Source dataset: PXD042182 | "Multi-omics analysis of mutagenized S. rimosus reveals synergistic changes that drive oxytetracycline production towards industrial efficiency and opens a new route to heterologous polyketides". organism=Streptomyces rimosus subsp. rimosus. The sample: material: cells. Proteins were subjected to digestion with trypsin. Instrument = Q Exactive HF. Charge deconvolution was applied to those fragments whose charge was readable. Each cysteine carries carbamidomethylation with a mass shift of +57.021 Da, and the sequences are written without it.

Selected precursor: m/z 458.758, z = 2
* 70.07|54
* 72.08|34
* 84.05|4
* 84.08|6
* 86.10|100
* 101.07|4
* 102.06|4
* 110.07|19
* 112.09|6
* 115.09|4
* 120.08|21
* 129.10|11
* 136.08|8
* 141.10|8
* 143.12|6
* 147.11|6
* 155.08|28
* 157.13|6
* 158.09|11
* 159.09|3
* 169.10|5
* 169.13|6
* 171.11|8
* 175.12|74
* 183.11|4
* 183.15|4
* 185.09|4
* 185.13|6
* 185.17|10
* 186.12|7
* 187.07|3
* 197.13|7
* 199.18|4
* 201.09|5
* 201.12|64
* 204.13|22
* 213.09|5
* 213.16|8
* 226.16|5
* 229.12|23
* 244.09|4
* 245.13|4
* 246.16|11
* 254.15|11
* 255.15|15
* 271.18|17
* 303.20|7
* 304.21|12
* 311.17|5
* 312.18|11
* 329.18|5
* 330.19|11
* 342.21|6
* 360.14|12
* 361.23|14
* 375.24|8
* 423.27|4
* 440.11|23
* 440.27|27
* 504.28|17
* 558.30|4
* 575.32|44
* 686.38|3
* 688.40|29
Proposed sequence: DLLAELSR - very high, 98%
Chemical formula: C39H69N11O14; Theoretical neutral mass: 915.5025 Da; Intensity explained: 44%; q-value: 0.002; Neutral mass: 915.501 Da; Stretches of unproven order: D1-L2, L6-S7
Marked peaks: {"E-H2O immonium": 84.05, "L/I immonium": 86.10, "E immonium": 102.06, "R-NH3 immonium": 112.09, "LA-CO internal": 157.13, "y1-NH3": 158.09, "y1": 175.12, "LA internal": 185.13, "AE internal": 201.09, "a2": 201.12, "b2": 229.12, "y2-NH3": 245.13, "y3": 375.24, "y4": 504.28, "y5": 575.32, "y6": 688.40}